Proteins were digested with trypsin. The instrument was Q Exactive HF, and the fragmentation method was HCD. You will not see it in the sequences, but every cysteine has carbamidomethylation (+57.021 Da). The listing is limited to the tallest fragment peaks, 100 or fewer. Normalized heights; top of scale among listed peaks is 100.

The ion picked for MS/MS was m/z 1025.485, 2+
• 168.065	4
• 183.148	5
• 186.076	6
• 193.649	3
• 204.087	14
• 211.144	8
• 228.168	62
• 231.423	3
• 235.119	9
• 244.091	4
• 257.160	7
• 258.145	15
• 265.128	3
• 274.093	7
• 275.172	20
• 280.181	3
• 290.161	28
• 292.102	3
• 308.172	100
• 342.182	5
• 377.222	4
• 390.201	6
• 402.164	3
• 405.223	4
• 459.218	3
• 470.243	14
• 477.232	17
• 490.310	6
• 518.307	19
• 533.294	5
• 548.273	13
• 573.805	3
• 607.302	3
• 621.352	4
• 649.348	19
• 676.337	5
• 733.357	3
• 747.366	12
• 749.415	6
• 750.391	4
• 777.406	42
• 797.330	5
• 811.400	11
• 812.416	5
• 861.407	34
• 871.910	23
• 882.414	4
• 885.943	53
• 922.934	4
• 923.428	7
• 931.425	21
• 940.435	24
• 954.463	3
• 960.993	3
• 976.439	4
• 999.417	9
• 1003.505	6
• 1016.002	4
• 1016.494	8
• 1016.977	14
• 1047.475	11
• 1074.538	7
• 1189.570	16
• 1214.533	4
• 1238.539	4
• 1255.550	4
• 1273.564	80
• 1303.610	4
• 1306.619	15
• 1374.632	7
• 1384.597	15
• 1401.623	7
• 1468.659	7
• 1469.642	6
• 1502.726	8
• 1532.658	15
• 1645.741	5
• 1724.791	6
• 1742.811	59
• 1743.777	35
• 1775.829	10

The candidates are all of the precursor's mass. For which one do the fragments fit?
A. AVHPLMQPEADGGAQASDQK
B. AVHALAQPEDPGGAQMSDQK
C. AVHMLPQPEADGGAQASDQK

A fits best.

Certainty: confident
Peak assignments:
- 183.148: int(PL-CO)
- 211.144: int(PL)
- 235.119: int(HP)
- 257.160: y2-H2O
- 258.145: y2-NH3
- 275.172: y2
- 280.181: a3
- 290.161: b3-H2O
- 308.172: b3
- 342.182: int(PLM)
- 390.201: y3
- 402.164: int(QASD)
- 405.223: b4
- 459.218: y4-H2O
- 470.243: int(PLMQ)
- 477.232: y4
- 518.307: b5
- 548.273: y5
- 621.352: a6
- 649.348: b6
- 676.337: y6
- 747.366: y7
- 749.415: a7
- 777.406: b7
- 861.407: y9
- 871.910: y17(2+)
- 931.425: y18-H2O(2+)
- 940.435: y18(2+)
- 976.439: y10
- 1003.505: b9
- 1016.494: p-H2O(2+)
- 1016.977: p-NH3(2+)
- 1047.475: y11
- 1074.538: b10
- 1189.570: b11
- 1255.550: y13-H2O
- 1273.564: y13
- 1303.610: b13
- 1374.632: b14
- 1384.597: y14-NH3
- 1401.623: y14
- 1502.726: b15
- 1532.658: y15
- 1645.741: y16
- 1724.791: y17-H2O
- 1742.811: y17
- 1775.829: b18